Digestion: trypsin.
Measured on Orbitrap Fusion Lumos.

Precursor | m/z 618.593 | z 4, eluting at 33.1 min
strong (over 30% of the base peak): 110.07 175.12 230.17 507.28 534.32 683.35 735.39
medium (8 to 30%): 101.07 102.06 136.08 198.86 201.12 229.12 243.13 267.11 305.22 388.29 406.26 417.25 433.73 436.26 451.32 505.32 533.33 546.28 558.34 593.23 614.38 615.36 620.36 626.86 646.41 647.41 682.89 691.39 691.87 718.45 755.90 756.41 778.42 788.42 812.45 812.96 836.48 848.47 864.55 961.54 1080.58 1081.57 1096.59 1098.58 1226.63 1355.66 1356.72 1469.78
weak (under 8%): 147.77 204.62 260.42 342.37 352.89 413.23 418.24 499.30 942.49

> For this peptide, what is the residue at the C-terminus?
Arginine (R)

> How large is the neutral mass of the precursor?
2470.343 Da; that is (m/z − 1.00728) times 4.

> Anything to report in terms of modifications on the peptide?
Yes. Mods: a TMTpro tag on the N-terminus and a TMTpro tag on K10.

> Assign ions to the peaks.
175.12 y1 +R
417.25 y3 +IE
546.28 y4 +E
683.35 y5 +H
558.34 y6 2+ +K(tmtpro)
626.86 y7 2+ +H
418.24 y7 3+
691.39 y8 2+ +E
755.90 y9 2+ +E
812.45 y10 2+ +L
507.28 b2 +(tmtpro)-SD
620.36 b3 +I
735.39 b4 +D
848.47 b5 +L
961.54 b6 +L
1356.72 b9 +EEH
243.13 internal-LE
267.11 internal-EH
836.48 internal-EHK(tmtpro)H
102.06 immonium E
110.07 immonium H
305.22 whole tag
756.41 y9 2+ isotope

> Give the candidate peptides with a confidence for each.
(tmtpro)-SDIDLLEEHK(tmtpro)HEIER
Confidence in the match: 0.99

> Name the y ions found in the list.
y1, y3, y4, y5, y6, y7, y8, y9 and y10.

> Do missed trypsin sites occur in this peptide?
The count is 1, after K10.

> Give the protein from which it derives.
Disheveled-associated activator of morphogenesis 2 (Daam2, Q80U19), residues 772 to 786.